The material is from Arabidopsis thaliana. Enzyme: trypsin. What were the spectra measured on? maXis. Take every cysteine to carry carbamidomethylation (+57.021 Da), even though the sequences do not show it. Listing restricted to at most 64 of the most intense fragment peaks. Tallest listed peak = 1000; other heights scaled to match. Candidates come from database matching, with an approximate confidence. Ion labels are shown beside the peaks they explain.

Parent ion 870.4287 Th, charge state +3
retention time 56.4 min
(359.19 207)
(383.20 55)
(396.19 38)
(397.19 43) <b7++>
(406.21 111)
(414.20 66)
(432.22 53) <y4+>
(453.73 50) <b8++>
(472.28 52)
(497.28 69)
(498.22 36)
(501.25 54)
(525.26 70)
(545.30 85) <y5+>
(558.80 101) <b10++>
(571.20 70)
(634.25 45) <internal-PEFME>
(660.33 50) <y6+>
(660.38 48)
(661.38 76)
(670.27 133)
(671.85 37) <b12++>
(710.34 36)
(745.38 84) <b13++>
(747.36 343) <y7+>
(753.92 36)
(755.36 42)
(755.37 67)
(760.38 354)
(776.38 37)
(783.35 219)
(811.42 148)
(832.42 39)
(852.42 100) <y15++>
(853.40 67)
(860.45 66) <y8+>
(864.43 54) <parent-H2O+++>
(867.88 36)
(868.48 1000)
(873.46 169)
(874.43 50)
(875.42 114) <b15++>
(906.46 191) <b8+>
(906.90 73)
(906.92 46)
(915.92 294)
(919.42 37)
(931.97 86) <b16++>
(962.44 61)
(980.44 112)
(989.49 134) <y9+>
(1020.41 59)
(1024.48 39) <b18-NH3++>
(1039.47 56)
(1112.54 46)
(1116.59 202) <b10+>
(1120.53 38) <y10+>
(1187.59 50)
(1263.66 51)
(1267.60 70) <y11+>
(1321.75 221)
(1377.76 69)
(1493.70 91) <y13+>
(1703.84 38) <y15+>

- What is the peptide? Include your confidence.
  VHFSQHGIPLPEFMEISDIEGAR
Reliability: secure, 99%

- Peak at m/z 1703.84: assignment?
  The ion at m/z 1703.84 is y15+, corresponding to the last 15 residues (PLPEFMEISDIEGAR), charge 1+.

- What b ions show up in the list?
  b7, b8, b10, b12, b13, b15 and b16.

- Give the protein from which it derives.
  phosphoribosylaminoimidazole carboxylase (At2g37690, O80937), residues 195 to 217 (not unique: other genes encoding it, 4).